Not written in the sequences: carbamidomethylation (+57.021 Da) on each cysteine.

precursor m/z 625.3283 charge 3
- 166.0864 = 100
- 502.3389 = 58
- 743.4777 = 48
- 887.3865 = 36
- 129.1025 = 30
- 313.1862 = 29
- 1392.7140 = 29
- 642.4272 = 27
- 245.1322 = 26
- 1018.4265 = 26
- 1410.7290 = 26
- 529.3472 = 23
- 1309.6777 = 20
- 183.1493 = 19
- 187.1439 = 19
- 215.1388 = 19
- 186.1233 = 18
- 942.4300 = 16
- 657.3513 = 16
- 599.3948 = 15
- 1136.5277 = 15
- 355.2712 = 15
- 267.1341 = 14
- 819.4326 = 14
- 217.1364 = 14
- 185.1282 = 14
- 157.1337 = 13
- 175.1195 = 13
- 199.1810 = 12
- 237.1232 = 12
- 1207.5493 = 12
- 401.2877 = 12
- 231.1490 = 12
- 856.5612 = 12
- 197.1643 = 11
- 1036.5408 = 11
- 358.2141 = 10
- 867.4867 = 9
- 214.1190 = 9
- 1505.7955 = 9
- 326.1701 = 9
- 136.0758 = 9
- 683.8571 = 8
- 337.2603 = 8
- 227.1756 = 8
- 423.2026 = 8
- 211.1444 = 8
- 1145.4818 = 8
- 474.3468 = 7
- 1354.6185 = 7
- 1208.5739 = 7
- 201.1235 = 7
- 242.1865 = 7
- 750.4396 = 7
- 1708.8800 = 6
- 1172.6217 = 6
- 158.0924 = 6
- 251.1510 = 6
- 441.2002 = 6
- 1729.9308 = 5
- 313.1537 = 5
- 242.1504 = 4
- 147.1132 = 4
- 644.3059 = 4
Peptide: SGDDLRQDMLTLQLIR (90%)
Modified residues: none
Molecular formula: C78H136N24O27S
Calculated monoisotopic mass: 1872.9727 Da
Precursor error: -5.2 ppm
Intensity explained: 22%
Bonds covered: 10 of 15
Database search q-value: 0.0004
Source protein: phosphatidylinositol 3-kinase (NEMVEDRAFT_v1g242402, A7S2J3)
Species: Nematostella vectensis
Precursor neutral mass: 1872.963 Da
Assigned peaks: y1 at 175.1195 | y3 at 401.2877 | y4 at 529.3472 | y5 at 642.4272 | y6 at 743.4777 | y7 at 856.5612 | y12++ at 750.4396 | y14 at 1729.9308 | b6 at 644.3059 | b8 at 887.3865 | b9 at 1018.4265 | y1-NH3 at 158.0924

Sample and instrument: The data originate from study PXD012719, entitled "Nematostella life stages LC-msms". This sample is of Nematostella vectensis origin. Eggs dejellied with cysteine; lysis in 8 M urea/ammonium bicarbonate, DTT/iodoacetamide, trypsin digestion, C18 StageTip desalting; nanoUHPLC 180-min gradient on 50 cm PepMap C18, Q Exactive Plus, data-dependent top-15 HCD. Proteins were cut into peptides with trypsin. Fragments with a clear isotope pattern were recalculated as singly charged ions.